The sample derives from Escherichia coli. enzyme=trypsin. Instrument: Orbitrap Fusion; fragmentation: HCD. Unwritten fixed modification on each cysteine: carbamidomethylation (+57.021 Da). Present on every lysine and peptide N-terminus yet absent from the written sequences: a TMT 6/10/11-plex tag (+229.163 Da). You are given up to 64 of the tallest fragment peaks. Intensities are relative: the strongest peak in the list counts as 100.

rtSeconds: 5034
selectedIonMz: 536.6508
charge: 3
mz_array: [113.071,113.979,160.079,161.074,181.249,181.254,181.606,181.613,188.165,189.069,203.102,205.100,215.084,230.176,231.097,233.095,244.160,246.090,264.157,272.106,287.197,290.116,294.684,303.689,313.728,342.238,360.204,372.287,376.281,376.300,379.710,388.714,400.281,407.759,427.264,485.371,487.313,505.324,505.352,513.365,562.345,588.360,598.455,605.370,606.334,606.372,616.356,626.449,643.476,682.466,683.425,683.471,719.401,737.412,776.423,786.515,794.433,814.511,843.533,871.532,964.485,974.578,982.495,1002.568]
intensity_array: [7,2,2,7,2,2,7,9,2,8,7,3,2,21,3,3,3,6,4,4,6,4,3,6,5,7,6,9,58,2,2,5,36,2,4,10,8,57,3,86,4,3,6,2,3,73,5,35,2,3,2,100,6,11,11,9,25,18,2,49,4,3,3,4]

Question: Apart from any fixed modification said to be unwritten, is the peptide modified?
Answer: No, none to report.

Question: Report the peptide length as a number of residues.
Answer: 11 residues long.

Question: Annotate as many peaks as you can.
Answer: 376.28 is y1+ +K | 505.32 is y2+ +E | 606.37 is y3+ +T | 303.69 is y3++ | 737.41 is y4+ +M | 794.43 is y5+ +G | 982.50 is y7+ +GM | 287.20 is b1+ +G | 400.28 is b2+ +L | 513.37 is b3+ +L | 626.45 is b4+ +I | 683.47 is b5+ +G | 814.51 is b6+ +M | 871.53 is b7+ +G | 1002.57 is b8+ +M | 487.31 is y2-H2O+ | 244.16 is y2-H2O++ | 588.36 is y3-H2O+ | 294.68 is y3-H2O++ | 719.40 is y4-H2O+ | 360.20 is y4-H2O++ | 776.42 is y5-H2O+ | 388.71 is y5-H2O++ | 964.49 is y7-H2O+ | 372.29 is a2+ | 485.37 is a3+ | 598.46 is a4+ | 786.52 is a6+ | 843.53 is a7+ | 974.58 is a8+ | 161.07 is internal GM-CO | 189.07 is internal GM | 203.10 is internal TE-CO | 231.10 is internal TE | 233.10 is internal MT | 246.09 is internal GMG

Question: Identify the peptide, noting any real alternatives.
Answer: GLLIGMGMTEK
Confidence in the match: 99%

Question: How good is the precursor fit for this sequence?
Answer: +7.1 ppm, based on a calculated m/z of 536.6470.

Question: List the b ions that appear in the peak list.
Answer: b1, b2, b3, b4, b5, b6, b7 and b8.

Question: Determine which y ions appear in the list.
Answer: y1, y2, y3, y4, y5 and y7.

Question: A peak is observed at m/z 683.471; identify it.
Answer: m/z 683.471 = b5+; the first 5 residues (GLLIG), charge 1+.